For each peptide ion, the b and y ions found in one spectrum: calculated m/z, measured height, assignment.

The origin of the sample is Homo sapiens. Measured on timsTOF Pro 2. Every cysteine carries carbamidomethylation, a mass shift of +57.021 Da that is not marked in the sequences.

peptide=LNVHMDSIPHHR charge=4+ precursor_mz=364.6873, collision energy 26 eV
546.290(1000) <y4>
225.122(526) <y3++>
449.237(451) <y3>
861.433(423) <y7>
746.406(369) <y6>
496.740(309) <y8++>
273.648(306) <y4++>
312.178(260) <y2>
797.361(251) <b7>
992.473(251) <y8>
565.270(211) <y9++>
659.374(194) <y5>
431.220(171) <y7++>
228.134(160) <b2>

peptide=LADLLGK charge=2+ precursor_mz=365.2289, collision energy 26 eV
616.366(1000) <y6>
413.239(842) <b4>
317.218(824) <y3>
430.302(648) <y4>
545.329(424) <y5>

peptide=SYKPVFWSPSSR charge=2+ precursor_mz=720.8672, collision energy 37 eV
1062.537(1000) <y9>
866.416(856) <y7>
719.347(664) <y6>
251.103(431) <b2>
722.387(379) <b6>
533.268(374) <y5>
575.319(302) <b5>
379.198(299) <b3>
1190.632(290) <y10>
446.236(276) <y4>
965.484(273) <y8>
908.466(175) <b7>
476.250(170) <b4>
995.499(135) <b8>

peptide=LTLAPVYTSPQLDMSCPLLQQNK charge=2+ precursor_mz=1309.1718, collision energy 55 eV
859.492(1000) <b8>
630.357(986) <y5>
1087.556(838) <y9>
517.273(824) <y4>
496.313(784) <b5>
743.441(716) <y6>
946.524(716) <b9>
840.494(662) <y7>
328.223(567) <b3>
758.445(311) <b7>
1671.819(311) <y14>

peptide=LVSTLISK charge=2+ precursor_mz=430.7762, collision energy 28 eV
648.393(1000) <y6>
747.461(516) <y7>
460.313(147) <y4>
234.145(120) <y2>
213.160(118) <b2>
561.361(102) <y5>
347.229(84) <y3>
514.324(69) <b5>
401.239(66) <b4>

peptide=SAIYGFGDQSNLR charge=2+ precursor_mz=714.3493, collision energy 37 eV
993.475(1000) <y9>
789.385(799) <y7>
1156.538(391) <y10>
617.337(381) <y5>
936.453(316) <y8>
402.246(310) <y3>
272.160(299) <b3>
489.278(262) <y4>
1269.622(252) <y11>
435.224(245) <b4>
732.363(197) <y6>
1140.496(194) <b11>
639.314(173) <b6>
696.335(170) <b7>
492.245(143) <b5>

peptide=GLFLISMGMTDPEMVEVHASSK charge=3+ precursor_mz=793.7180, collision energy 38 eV
321.177(1000) <y3>
918.402(962) <y17++>
809.366(854) <y15++>
1031.486(841) <y19++>
715.335(694) <y13++>
631.381(630) <b6>
780.855(605) <y14++>
544.349(561) <b5>
664.811(561) <y12++>
392.214(535) <y4>
431.265(522) <b4>
1328.615(497) <y12>
318.181(490) <b3>
529.273(465) <y5>
874.886(458) <y16++>
1213.588(452) <y11>
1429.663(446) <y13>
607.298(414) <y11++>
1161.562(408) <y21++>
987.493(395) <y9>
757.384(376) <y7>
856.452(376) <y8>
819.443(306) <b8>
494.250(293) <y9++>
974.944(293) <y18++>
1116.535(287) <y10>
762.422(217) <b7>
1166.558(57) <b11>

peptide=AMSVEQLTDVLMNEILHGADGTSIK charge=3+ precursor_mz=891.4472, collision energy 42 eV
799.914(1000) <y15++>
957.485(833) <y18++>
1014.028(581) <y19++>
860.418(493) <b8>
849.448(478) <y16++>
1142.578(473) <y21++>
518.228(453) <b5>
885.442(419) <y9>
1078.057(419) <y20++>
1235.628(414) <y23++>
743.372(404) <y14++>
998.527(374) <y10>
505.298(360) <y5>
646.286(360) <b6>
1485.737(315) <y14>
1111.611(276) <y11>
1354.696(271) <y13>
677.852(232) <y13++>
1240.653(207) <y12>
389.185(197) <b4>
691.362(192) <y7>
906.962(177) <y17++>
975.445(177) <b9>
290.117(167) <b3>
759.371(153) <b7>
620.325(143) <y6>
748.384(108) <y8>
1561.724(44) <b14>

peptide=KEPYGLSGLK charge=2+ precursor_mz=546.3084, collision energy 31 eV
834.472(1000) <y8>
518.261(944) <b4>
737.419(933) <y7>
963.515(888) <y9>
945.504(753) <b9>
688.366(449) <b6>

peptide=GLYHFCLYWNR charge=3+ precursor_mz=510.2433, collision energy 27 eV
679.809(1000) <y9++>
475.241(708) <y3>
778.334(685) <b6>
638.305(669) <y4>
751.389(631) <y5>
891.418(615) <b7>
289.162(492) <y2>
1058.488(269) <y7>

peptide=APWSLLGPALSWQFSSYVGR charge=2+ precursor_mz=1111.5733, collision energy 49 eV
1554.770(1000) <y14>
1093.604(853) <b11>
725.398(831) <b7>
668.336(691) <y6>
555.293(676) <b5>
331.209(632) <y3>
668.377(625) <b6>
1006.572(596) <b10>
1400.696(596) <y12>
1216.575(581) <y10>
1497.749(581) <y13>
815.405(471) <y7>
1329.659(346) <y11>
581.304(338) <y5>
943.463(294) <y8>
494.272(265) <y4>
1554.810(257) <b14>

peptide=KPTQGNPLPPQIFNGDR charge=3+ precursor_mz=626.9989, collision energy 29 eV
347.167(1000) <y3>
723.378(899) <b7>
467.261(892) <b9++>
522.267(806) <y9++>
626.326(604) <b6>
946.474(503) <y8>
515.788(453) <b10++>
627.336(417) <y11++>
849.421(331) <y7>
836.462(295) <b8>
1043.527(86) <y9>

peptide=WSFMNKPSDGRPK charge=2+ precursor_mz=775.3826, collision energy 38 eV
659.347(1000) <y6>
457.288(756) <y4>
884.495(744) <y8>
572.315(659) <y5>
794.365(549) <b6>
756.400(512) <y7>
998.538(110) <y9>

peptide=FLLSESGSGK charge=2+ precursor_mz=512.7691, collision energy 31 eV
764.378(1000) <y8>
651.294(617) <y7>
877.463(425) <y9>
564.262(270) <y6>
435.220(222) <y5>
261.160(217) <b2>
734.372(214) <b7>
374.244(197) <b3>